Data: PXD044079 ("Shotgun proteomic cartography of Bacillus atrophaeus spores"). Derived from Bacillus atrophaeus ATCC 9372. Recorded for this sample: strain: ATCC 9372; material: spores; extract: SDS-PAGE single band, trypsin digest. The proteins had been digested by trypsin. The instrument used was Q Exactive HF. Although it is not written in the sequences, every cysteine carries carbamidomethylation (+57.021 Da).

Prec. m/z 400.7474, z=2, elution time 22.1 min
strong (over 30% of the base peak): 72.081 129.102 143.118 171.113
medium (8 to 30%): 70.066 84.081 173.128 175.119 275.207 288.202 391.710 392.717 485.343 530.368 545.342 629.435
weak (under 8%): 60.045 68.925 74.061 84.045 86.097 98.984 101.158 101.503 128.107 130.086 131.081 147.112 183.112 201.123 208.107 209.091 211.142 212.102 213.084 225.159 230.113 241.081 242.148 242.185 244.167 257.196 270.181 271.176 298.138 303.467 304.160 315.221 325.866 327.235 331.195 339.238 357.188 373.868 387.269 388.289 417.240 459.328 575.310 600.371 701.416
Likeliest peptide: VTDPLKK [confident, 99%]
Modified residues: none | Intensity explained: 47% | Bonds covered: 6 of 6 | Source protein: 3-phosphoshikimate 1-carboxyvinyltransferase (aroA, A0ABM5LY41) | Taxon: Bacillus atrophaeus
What each peak is:
- 70.066: immonium P
- 72.081: immonium V
- 74.061: immonium T
- 84.081: immonium K-NH3
- 86.097: immonium L/I
- 129.102: y1-H2O+
- 130.086: y1-NH3+
- 147.112: y1+
- 173.128: a2+
- 183.112: b2-H2O+
- 201.123: b2+
- 257.196: y2-H2O+
- 275.207: y2+
- 298.138: b3-H2O+
- 339.238: PLK internal
- 388.289: y3+
- 485.343: y4+
- 600.371: y5+
- 701.416: y6+